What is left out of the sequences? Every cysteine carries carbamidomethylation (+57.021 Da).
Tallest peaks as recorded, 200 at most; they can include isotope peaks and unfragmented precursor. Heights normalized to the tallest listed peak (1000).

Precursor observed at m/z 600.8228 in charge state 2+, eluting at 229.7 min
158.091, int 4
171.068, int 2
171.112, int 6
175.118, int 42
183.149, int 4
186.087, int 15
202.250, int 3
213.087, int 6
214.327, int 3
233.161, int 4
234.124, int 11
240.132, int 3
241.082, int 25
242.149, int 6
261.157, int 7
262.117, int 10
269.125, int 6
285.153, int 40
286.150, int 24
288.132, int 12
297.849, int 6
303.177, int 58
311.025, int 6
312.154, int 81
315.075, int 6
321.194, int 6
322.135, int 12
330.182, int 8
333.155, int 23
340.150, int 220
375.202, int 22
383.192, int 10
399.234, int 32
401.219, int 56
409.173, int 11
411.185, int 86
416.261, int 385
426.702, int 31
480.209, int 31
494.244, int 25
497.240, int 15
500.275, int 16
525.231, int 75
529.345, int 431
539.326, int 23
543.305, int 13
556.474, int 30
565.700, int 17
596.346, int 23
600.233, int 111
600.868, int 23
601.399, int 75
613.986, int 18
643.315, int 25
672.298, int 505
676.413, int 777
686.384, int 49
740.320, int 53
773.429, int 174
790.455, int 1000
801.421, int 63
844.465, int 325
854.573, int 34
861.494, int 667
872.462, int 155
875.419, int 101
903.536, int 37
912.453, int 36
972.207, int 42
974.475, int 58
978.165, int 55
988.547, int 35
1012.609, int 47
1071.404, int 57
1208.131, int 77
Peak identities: 175.12 y1 +R, 303.18 y2 +Q, 416.26 y3 +L, 529.35 y4 +I, 676.41 y5 +F, 790.46 y6 +N, 861.49 y7 +A, 241.08 b2 +[-17.0265]-QE, 340.15 b3 +V, 411.19 b4 +A, 525.23 b5 +N, 672.30 b6 +F, 158.09 y1-NH3, 286.15 y2-NH3, 399.23 y3-NH3, 773.43 y6-NH3, 844.47 y7-NH3, 322.14 b3-H2O, 213.09 a2, 312.15 a3, 383.19 a4, 171.11 VA internal, 186.09 AN internal, 234.12 NF-CO internal, 242.15 LQ internal, 261.16 FI internal, 262.12 NF internal, 285.15 VAN internal, 333.16 ANF internal, 375.20 NFI internal
Sequence: [-17.0265]-QEVANFILQR (confidence 99%)
Modifications: cyclisation to pyroglutamate on the N-terminus; Calculated mass: 1199.6299 Da; Matched intensity: 77%; Cleavages seen: 8 of 9; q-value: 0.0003; Order not shown by the fragments: Q1-E2

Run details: The sample under study is from Physcomitrium patens. enzyme=trypsin. These spectra were measured on LTQ Orbitrap Velos.